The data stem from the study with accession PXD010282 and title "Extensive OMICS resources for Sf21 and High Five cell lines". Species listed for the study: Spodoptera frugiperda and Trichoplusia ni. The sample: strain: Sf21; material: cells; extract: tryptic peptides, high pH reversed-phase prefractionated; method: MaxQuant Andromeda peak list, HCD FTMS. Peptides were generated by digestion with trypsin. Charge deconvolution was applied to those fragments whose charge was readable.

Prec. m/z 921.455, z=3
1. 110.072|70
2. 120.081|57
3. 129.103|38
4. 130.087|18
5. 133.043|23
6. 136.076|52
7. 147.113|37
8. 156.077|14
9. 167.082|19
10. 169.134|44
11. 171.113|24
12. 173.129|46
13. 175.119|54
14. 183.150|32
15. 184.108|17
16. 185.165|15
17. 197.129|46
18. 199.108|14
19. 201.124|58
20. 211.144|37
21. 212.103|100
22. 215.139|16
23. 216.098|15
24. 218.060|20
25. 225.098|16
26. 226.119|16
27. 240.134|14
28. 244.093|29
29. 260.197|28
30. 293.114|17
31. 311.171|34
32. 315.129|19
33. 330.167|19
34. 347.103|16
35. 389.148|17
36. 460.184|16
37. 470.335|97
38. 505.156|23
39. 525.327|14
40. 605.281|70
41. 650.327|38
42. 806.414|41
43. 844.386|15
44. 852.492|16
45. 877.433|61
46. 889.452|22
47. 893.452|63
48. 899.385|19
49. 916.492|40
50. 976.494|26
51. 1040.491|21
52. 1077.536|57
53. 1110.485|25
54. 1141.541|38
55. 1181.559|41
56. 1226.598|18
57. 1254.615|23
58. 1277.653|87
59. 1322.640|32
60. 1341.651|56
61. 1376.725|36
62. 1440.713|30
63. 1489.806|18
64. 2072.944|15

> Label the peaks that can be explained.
[(175.12, "y1 +R"), (650.33, "y5"), (806.41, "y7 +GV"), (893.45, "y8 +S"), (1040.49, "y9 +M[Oxidation]"), (1141.54, "y10 +T"), (1254.62, "y11 +L"), (1341.65, "y12 +S"), (1440.71, "y13 +V"), (1226.60, "y22^2"), (197.13, "b2 +VP"), (311.17, "b3 +N"), (844.39, "b8"), (605.28, "b11^2 +LN[Deamidated]H"), (1322.64, "b12 +L"), (976.49, "y9-64"), (1077.54, "y10-64"), (1277.65, "y12-64"), (1376.73, "y13-64"), (1489.81, "y14-64"), (169.13, "a2"), (110.07, "immonium H"), (133.04, "immonium C(cam)"), (136.08, "immonium Y")]

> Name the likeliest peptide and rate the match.
VPNPTYGDLN[Deamidated]HLVSLTM[Oxidation]SGVTTC[Carbamidomethyl]LR
Certainty: fairly high, 90%

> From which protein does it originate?
Tubulin beta chain (LOC118277206, A0A9R0DFV7, Spodoptera frugiperda), residues 223 to 247 (not unique: other genes encoding it, 4).

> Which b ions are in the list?
b2, b3, b8, b11 and b12.